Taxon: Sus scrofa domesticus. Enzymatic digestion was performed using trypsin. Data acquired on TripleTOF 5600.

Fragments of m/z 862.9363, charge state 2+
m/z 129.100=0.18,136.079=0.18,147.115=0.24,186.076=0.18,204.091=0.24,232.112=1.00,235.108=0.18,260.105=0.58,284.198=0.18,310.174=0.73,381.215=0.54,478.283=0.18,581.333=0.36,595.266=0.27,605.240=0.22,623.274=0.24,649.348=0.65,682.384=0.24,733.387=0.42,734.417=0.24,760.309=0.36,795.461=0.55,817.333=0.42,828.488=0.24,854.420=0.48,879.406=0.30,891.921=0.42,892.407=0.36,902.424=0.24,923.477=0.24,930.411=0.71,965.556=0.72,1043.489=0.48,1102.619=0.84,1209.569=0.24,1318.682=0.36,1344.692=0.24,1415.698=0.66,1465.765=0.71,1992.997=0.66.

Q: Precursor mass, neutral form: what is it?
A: Computed: 1723.858 Da. Method: (m/z − 1.00728) × 2.

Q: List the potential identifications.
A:
1) C[Carbamidomethyl]VFSEHGLLTTVAYK | 0.99

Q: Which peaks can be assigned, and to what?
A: 147.115 (y1 +K), 310.174 (y2 +Y), 381.215 (y3 +A), 581.333 (y5 +TV), 682.384 (y6 +T), 795.461 (y7 +L), 965.556 (y9 +GL), 1102.619 (y10 +H), 1318.682 (y12 +SE), 1465.765 (y13 +F), 733.387 (y13++), 260.105 (b2 +C[Carbamidomethyl]V), 760.309 (b6), 817.333 (b7 +G), 930.411 (b8 +L), 1043.489 (b9 +L), 1415.698 (b13), 129.100 (y1-H2O), 605.240 (b5-H2O), 232.112 (a2), 902.424 (a8), 854.420 (p-NH3++), 235.108 (internal-FS), 284.198 (internal-GLL)

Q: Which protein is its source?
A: glycerol kinase (GK, K7GNE5), residues 321 to 335 (other genes whose proteins hold it: 1).